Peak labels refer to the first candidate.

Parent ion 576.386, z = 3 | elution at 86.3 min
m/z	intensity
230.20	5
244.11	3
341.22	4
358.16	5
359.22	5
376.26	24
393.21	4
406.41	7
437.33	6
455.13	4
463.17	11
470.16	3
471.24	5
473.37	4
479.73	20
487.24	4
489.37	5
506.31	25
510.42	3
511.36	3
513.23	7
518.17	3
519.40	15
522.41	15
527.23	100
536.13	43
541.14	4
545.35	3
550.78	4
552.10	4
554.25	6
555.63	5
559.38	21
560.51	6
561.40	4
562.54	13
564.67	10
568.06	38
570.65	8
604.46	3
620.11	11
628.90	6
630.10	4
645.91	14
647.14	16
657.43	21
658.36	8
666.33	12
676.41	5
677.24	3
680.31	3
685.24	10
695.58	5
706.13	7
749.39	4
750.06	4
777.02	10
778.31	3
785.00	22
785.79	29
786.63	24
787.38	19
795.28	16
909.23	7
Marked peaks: 376.26: y1; 489.37: y2; 657.43: y4; 564.67: y6(2+); 685.24: y8(2+); 479.73: b4(2+); 536.13: b5(2+); 620.11: b7(2+); 527.23: b5-H2O(2+) or b5-NH3(2+); 658.36: y4 iso1
Match: [TMT6plex]-ELQK[TMT6plex]LPALK[TMT6plex], probability 0.99
Formula: C72[13C]12H146N15[15N]3O19 | Theoretical neutral mass: 1726.1325 Da | Bonds covered: 6 of 8 | Protein: Serine/threonine-protein phosphatase 2A 56 kDa regulatory subunit delta isoform (PPP2R5D, Q14738) | Protein's organism: Homo sapiens | Neutral mass: 1726.136 Da | Order not fixed by the main ion series: L2-Q3, P6-A7

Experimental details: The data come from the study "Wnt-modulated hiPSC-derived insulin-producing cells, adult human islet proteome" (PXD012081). The sample was sourced from Homo sapiens. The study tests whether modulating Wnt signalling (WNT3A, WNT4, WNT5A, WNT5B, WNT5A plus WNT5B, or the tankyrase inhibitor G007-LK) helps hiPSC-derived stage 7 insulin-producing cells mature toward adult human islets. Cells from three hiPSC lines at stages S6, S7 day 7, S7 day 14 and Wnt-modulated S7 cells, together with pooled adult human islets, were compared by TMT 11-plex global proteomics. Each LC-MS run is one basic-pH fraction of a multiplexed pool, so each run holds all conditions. Experimental condition: run type: fraction series; material: hiPSC-derived pancreatic endocrine cells and adult pancreatic islets (mixed in TMT pool); extract: basic pH reversed-phase peptide fraction. Proteolysis: trypsin. How were the spectra acquired? On Orbitrap Fusion, using CID. Expect fragment mass errors of up to 0.5 m/z.